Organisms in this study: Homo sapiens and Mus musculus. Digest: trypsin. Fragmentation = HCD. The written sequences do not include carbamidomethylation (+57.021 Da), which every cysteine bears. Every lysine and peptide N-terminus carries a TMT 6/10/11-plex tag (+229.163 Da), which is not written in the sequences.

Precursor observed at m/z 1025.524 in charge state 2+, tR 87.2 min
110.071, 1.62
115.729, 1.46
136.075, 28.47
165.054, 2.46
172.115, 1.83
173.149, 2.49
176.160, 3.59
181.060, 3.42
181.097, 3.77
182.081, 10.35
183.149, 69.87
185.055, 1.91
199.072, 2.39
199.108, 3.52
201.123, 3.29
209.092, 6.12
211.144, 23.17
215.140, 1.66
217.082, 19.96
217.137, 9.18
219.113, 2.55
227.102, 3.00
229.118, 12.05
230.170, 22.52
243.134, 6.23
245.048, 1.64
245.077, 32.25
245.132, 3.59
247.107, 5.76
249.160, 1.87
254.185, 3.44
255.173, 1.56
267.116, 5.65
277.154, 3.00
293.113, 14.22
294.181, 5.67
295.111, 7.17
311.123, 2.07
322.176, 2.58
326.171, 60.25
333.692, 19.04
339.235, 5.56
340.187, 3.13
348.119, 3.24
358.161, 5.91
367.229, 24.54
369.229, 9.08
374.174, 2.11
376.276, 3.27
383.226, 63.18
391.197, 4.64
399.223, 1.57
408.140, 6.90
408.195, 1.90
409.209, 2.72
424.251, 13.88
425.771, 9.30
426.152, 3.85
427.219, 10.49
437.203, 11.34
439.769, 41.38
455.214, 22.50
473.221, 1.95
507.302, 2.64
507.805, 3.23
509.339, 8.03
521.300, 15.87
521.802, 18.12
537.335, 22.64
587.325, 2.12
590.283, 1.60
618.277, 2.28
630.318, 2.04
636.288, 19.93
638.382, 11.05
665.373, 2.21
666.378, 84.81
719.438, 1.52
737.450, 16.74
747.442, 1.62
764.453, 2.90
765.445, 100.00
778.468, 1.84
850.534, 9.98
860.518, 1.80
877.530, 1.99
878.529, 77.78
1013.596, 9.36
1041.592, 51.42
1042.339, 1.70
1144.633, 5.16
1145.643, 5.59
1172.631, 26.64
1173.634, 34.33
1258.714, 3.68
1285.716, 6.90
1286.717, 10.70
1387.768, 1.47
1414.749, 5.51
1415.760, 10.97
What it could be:
* HGLEVIYMIEPIDEY [99%]
Calculated monoisotopic mass: 2049.0332 Da
Matched intensity: 79%
Cleavages seen: 13 of 14
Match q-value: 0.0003
Neutral mass: 2049.033 Da
Specificity: one end was not made by the enzyme
Residues whose order the peaks leave open: P11-I12
Ion assignments: b5 at 765.445; b4 at 666.378; b6 at 878.529; internal PI-28 at 183.149; internal PID at 326.171; b7 at 1041.592; b8 isotope at 1173.634; internal DE at 245.077; Imm-Y at 136.075; b8 at 1172.631; b1 at 367.229; internal PI at 211.144; b3 at 537.335; tag ion at 230.170; internal EPID at 455.214; internal DE-28 at 217.082; y5 at 636.288; b7(2+) isotope at 521.802; a5 at 737.450; b7(2+) at 521.300; y2-18 at 293.113; b2 at 424.251; internal EV at 229.118; a4 at 638.382; b9 isotope at 1286.717; y1 at 182.081; a6 at 850.534; a7 at 1013.596; internal MI-28 at 217.137; a3 at 509.339; internal YM at 295.111; y3-18 at 408.140; b9 at 1285.716; internal LE at 243.134; internal EP-18 at 209.092; internal IDE at 358.161; internal YM-28 at 267.116; a8 isotope at 1145.643; a1 at 339.235; b10 at 1414.749; a8 at 1144.633; y3 at 426.152; internal MI at 245.132; internal EP-28 at 199.108; internal EV-28 at 201.123; internal IEP at 340.187; internal EP at 227.102; internal IY at 277.154; internal IEP-18 at 322.176; y5-18 at 618.277; internal MIE at 374.174; y2 at 311.123; internal IYM at 408.195; internal IY-28 at 249.160; b6-18 at 860.518; internal LE-28 at 215.140; Imm-H at 110.071; b5-18 at 747.442; internal GLEV at 399.223